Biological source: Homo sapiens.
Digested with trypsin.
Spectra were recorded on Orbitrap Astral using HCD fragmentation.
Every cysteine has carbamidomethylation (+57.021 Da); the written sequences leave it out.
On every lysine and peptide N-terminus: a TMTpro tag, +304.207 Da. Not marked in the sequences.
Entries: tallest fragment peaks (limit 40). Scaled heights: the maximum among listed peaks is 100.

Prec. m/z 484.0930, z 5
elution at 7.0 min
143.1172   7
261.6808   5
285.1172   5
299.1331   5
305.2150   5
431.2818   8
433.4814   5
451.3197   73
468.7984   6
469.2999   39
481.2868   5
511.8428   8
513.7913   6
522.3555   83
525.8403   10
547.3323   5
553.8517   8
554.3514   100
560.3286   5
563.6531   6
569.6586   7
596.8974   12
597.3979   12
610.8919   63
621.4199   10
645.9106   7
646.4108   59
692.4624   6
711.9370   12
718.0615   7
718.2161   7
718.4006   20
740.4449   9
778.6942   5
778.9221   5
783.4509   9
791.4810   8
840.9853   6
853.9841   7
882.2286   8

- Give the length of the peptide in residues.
  Length: 16 residues.

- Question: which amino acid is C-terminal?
  It is lysine (K).

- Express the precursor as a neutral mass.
  That works out to 2415.429 Da: (m/z − 1.00728) × 5.

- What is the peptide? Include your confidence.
  KAEIGIAMGSGTAVAK 99%

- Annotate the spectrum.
  y2++ = 261.6808; cleaved tag = 305.2150; y1 = 451.3197; b3++ = 469.2999; y2 = 522.3555; b4++ = 525.8403; b5++ = 554.3514; b6++ = 610.8919; y3 = 621.4199; b7++ = 646.4108; y4 = 692.4624; b8++ = 711.9370; b9++ = 740.4449; b12-H2O++ = 853.9841

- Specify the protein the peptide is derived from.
  Sarcoplasmic/endoplasmic reticulum calcium ATPase 1 (ATP2A1, O14983), residues 713 to 728; it is shared, with other genes numbering 2.

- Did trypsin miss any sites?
  Yes: after K1 (1 in all).

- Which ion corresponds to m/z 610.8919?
  Ion: b6++. m/z: 610.8919. Corresponds to the first 6 residues (KAEIGI), charge 2+.

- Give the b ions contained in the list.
  b3, b4, b5, b6, b7, b8 and b9.